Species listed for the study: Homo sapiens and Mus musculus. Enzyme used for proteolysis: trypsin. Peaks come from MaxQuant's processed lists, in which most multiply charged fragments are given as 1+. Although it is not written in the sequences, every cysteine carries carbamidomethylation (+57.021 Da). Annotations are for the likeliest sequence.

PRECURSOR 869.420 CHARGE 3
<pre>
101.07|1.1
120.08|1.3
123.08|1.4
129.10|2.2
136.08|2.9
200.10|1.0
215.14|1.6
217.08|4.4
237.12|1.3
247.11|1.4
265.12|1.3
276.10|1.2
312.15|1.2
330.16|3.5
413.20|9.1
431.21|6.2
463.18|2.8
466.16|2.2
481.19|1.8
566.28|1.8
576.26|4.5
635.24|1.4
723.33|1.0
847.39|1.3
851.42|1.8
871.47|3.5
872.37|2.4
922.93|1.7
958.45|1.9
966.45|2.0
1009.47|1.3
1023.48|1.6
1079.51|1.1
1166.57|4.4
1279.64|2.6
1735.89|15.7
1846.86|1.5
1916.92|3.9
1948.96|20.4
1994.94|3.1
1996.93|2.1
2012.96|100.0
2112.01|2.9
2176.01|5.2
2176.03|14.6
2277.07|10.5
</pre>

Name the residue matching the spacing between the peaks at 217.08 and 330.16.
The spacing comes out at 113.08. That corresponds to leucine or isoleucine (L/I), residue mass 113.08.

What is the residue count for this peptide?
23 residues in total.

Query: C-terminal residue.
Arginine [R].

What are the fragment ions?
F immonium = 120.08, Y immonium = 136.08, int(IT) = 215.14, b_2+ = 217.08, int(TY-CO) = 237.12, int(TY-H2O) = 247.11, int(TY) = 265.12, b_3-H2O+ = 312.15, b_3+ = 330.16, b_4-H2O+ = 413.20, b_4+ = 431.21, b_5-H2O+ = 576.26, int(PAGFM[Oxidation]D) = 635.24, y_6+ = 723.33, y_7+ = 851.42, y_16++ = 922.93, y_17++ = 958.45, b_9+ = 966.45, y_19-H2O++ = 1079.51, y_10+ = 1166.57, y_11+ = 1279.64, y_18-CH4SO+ = 1948.96, y_18-H2O+ = 1994.94, y_18+ = 2012.96, y_19+ = 2176.03, y_20+ = 2277.07

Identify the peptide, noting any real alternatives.
  TDITYPAGFM[Oxidation]DVISIDKTGENFR 99%

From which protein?
Small ribosomal subunit protein eS4, X isoform (RPS4X, P62701, Homo sapiens), residues 78 to 100.

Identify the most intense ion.
The ion at m/z 2012.96 is y_18+, corresponding to the last 18 residues (PAGFMDVISIDKTGENFR), charge 1+.